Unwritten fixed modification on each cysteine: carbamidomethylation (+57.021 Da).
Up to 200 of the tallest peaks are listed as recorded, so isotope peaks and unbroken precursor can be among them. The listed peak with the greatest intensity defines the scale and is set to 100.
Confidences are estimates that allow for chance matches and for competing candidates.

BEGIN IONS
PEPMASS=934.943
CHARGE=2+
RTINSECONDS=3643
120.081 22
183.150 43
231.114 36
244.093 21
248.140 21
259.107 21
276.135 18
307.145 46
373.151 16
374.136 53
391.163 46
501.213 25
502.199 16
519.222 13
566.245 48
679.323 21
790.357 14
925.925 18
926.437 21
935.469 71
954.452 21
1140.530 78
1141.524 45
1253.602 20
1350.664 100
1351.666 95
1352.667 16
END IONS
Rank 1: QFDQPIGEFQLMQCK (99%)
PTMs: only the fixed ones | Matched intensity: 82% | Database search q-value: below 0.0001 | Observed mass: 1867.871 Da | Stretches of unproven order: Q1-F2, G7-E8, F9-Q10, M12-Q13, C14-K15
Fragment annotation: y2 (307.145) | y4 (566.245) | y5 (679.323) | y7 (954.452) | y9 (1140.530) | y10 (1253.602) | y11 (1350.664) | b2 (276.135) | b3 (391.163) | b4 (519.222) | y6-17 (790.357) | b2-17 (259.107) | b3-18 (373.151) | b3-17 (374.136) | b4-18 (501.213) | b4-17 (502.199) | a2 (248.140) | parent-18(2+) (925.925) | int DQ (244.093) | F immonium (120.081) | y9 M+1 (1141.524) | y11 M+1 (1351.666) | y11 M+2 (1352.667)

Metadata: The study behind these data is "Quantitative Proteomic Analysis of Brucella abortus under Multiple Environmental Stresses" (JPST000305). Derived from Brucella abortus. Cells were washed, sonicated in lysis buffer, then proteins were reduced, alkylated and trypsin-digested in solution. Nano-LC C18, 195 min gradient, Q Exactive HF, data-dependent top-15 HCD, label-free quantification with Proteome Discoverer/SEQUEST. Sample details: strain: 104-M; material: cells. Protease for the digest: trypsin.